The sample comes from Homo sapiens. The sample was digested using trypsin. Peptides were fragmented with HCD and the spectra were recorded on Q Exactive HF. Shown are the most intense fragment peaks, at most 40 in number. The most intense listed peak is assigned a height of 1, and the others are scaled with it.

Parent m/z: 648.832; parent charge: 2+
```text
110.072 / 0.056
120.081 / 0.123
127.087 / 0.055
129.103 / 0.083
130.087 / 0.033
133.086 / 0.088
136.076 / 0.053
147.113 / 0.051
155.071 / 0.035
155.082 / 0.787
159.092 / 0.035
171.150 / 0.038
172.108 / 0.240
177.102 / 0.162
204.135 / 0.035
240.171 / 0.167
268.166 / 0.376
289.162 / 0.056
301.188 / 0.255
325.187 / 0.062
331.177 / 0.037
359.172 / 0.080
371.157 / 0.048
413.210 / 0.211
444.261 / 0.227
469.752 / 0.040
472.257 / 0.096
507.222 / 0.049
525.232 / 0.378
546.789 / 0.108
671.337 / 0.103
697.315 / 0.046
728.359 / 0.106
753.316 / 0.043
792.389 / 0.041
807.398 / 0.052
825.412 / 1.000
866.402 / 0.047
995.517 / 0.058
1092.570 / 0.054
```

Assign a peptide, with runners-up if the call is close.
1. GFPGLPGPSGEPGK - almost certain, 99%

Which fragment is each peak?
- y1 +K, 147.113
- y2 +G, 204.135
- y3 +P, 301.188
- y7, 671.337
- y8 +G, 728.359
- y9 +P, 825.412
- y9(2+), 413.210
- y10(2+) +L, 469.752
- y11 +G, 995.517
- y12 +P, 1092.570
- y12(2+), 546.789
- b4, 359.172
- b5 +L, 472.257
- y1-H2O, 129.103
- y1-NH3, 130.087
- y9-H2O, 807.398
- a2, 177.102
- a4, 331.177
- a5, 444.261
- internal PG-CO, 127.087
- internal PG, 155.082
- internal PGL, 268.166
- internal GLPG, 325.187
- internal PSGE, 371.157
- internal PGPSGE, 525.232
- imm F, 120.081

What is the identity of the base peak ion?
m/z 825.412 is assigned as y9, that is, the last 9 residues (PGPSGEPGK), charge 1+.

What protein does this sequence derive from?
Collagen alpha-1(II) chain (COL2A1, P02458), residues 993 to 1006; number of other genes with the same peptide: 1.

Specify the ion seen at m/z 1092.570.
The annotation at m/z 1092.570 is y12, which stands for the last 12 residues (PGLPGPSGEPGK), charge 1+.